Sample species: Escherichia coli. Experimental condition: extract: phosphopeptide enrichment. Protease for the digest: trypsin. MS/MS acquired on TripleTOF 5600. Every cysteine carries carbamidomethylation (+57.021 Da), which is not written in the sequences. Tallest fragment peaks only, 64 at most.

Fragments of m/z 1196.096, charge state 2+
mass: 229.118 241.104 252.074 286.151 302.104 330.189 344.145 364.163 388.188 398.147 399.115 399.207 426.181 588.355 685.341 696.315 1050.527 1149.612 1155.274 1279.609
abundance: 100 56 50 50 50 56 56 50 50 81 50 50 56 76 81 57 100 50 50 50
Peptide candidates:
#1 DLGIADNDWIEVFNSNGALTAR (confidence 60%)
#2 something unlisted (confidence 40%)
Fragment ions: y_6 (588.355), y_10 (1050.527), y_11 (1149.612), b_2 (229.118)